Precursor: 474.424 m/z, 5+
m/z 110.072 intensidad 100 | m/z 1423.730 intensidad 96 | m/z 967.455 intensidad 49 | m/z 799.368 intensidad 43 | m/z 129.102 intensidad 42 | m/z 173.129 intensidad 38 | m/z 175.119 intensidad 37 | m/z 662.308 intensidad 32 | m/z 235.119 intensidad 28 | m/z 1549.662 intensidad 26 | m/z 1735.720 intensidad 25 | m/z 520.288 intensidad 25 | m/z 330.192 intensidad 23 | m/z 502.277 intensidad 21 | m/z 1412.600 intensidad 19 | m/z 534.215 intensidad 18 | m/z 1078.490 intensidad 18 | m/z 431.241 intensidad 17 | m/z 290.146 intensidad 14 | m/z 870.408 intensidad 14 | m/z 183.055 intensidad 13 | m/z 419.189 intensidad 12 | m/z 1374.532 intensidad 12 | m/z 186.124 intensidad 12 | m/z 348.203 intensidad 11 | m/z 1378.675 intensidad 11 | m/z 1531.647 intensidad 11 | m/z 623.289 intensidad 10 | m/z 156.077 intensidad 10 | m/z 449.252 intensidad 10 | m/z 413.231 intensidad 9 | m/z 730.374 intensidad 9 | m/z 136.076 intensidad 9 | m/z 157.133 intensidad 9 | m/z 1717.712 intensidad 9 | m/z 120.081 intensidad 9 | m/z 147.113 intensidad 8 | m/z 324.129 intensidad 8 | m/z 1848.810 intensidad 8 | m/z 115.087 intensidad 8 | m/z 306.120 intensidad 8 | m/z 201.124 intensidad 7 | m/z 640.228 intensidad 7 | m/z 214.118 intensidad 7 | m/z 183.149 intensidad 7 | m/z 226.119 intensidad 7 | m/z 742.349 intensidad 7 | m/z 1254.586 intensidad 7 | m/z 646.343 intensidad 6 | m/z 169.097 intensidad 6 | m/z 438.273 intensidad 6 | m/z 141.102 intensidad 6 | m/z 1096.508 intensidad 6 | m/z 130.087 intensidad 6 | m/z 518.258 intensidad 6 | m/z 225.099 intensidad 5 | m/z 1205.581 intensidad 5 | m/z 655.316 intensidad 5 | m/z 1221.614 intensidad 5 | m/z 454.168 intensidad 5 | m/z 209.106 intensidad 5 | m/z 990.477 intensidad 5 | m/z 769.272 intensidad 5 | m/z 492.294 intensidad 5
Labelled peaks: 175.12: y1+ +R, 290.15: y2+ +D, 419.19: y3+ +E, 534.22: y4+ +D, 662.31: y5+ +K, 799.37: y6+ +H, 870.41: y7+ +A, 967.46: y8+ +P, 1096.51: y9+ +E, 1412.60: y12+ +SND, 1549.66: y13+ +H, 1735.72: y15+ +GE, 1848.81: y16+ +I, 235.12: b2+ +HP, 348.20: b3+ +I, 449.25: b4+ +T, 520.29: b5+ +A, 1078.49: y9-H2O+, 1531.65: y13-H2O+, 1717.71: y15-H2O+, 330.19: b3-H2O+, 431.24: b4-H2O+, 502.28: b5-H2O+, 1254.59: b12-H2O+, 492.29: a5+, 141.10: internal-PA-CO, 169.10: internal-PA, 225.10: internal-HS, 306.12: internal-GEH-H2O, 324.13: internal-GEH, 454.17: internal-HSND, 110.07: H immonium
Sequence: HPITAIGEHSNDEPAHKDEDR
Confidence in the match: 99%
Modifications: none | Formula: C98H150N32O37 | Calculated monoisotopic mass: 2367.0840 Da | Matched intensity: 61% | Bonds covered: 16 of 20 | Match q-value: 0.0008 | Order taken from the database: H1-P2, G7-E8, S10-D12

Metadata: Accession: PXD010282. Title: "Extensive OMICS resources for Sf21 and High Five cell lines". The study's record names Spodoptera frugiperda and Trichoplusia ni. Sample details: strain: Sf21; material: cells; extract: tryptic peptides, high pH reversed-phase prefractionated; method: MaxQuant Andromeda peak list, HCD FTMS. Digested with trypsin. These are deconvoluted peaks, so an ion of higher charge, the precursor included, can appear at its 1+ m/z.